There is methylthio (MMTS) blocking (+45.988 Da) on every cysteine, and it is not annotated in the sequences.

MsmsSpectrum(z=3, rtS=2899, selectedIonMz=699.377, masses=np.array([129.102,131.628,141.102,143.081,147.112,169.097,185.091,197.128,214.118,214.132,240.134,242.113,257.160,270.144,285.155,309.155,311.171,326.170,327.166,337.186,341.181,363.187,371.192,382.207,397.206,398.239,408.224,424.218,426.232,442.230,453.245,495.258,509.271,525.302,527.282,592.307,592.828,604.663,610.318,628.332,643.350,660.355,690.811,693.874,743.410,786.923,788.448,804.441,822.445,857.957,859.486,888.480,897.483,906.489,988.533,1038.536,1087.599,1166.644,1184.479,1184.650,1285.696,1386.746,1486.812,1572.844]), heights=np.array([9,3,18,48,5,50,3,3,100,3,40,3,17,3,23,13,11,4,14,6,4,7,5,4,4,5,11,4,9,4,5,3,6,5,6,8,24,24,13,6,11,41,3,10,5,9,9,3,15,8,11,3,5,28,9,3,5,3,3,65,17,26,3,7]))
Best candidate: AAAAPAASVTTPVEAKPTVSEK
Assignment confidence: confident, 99%
Intensity explained: 83%
Bond coverage: 17 of 21
Protein: CRAL-TRIO domain-containing protein (AXG93_725s1190, A0A176WE05)
Residues: 263-284
Species: Marchantia polymorpha
Measured neutral mass: 2095.109 Da
Cleavage: one end was not made by the enzyme
Peak annotations: 129.102 y1-H2O; 141.102 int(AP-CO); 143.081 b2; 147.112 y1; 169.097 int(AP); 197.128 int(PV); 214.118 b3; 240.134 int(AAP); 257.160 a4; 285.155 b4; 311.171 int(AAAP); 326.170 int(PVE); 327.166 int(PAAS); 363.187 y3; 382.207 b5; 397.206 int(PVEA); 398.239 int(AKPT); 426.232 int(EAKP); 453.245 b6; 525.302 int(PVEAK); 527.282 int(PAASVT); 592.828 y11 2+; 643.350 y12 2+; 660.355 y6; 693.874 y13 2+; 743.410 y14 2+; 786.923 y15 2+; 788.448 y7; 822.445 y16 2+; 857.957 y17 2+; 859.486 y8; 897.483 y18-H2O 2+; 906.489 y18 2+; 988.533 y9; 1087.599 y10; 1166.644 y11-H2O; 1184.650 y11; 1285.696 y12; 1386.746 y13; 1572.844 y15

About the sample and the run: Sample organism: Marchantia polymorpha. Enzyme used for proteolysis: trypsin. Fragmentation by HCD; spectra measured on Orbitrap Exploris 480.